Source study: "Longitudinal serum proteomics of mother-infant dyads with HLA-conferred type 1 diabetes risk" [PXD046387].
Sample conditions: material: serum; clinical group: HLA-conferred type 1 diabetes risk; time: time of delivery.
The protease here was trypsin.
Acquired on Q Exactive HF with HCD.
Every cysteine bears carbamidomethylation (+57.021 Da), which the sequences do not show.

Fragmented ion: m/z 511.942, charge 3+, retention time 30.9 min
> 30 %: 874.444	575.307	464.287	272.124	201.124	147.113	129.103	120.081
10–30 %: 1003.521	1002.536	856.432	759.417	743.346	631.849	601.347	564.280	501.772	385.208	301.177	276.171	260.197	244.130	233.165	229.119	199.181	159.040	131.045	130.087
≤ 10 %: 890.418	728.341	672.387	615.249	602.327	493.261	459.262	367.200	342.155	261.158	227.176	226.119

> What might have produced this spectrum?
(+43.01)-DLLFKDSAHGFLK
Est. probability: 0.85
Other contenders: anything else (prob. 0.15)

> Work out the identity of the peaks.
147.113 = y1, 260.197 = y2, 464.287 = y4, 601.347 = y5, 301.177 = y5 2+, 672.387 = y6, 759.417 = y7, 874.444 = y8, 1002.536 = y9, 501.772 = y9 2+, 575.307 = y10 2+, 631.849 = y11 2+, 459.262 = y12 3+, 159.040 = b1, 272.124 = b2, 385.208 = b3, 564.280 = b10 2+, 129.103 = y1-H2O, 130.087 = y1-NH3, 856.432 = y8-H2O, 493.261 = y9-NH3 2+, 367.200 = b3-H2O, 131.045 = a1, 244.130 = a2, 199.181 = int(LL-CO), 227.176 = int(LL), 233.165 = int(LF-CO), 261.158 = int(LF), 276.171 = int(FK), 342.155 = int(HGF), 120.081 = immonium F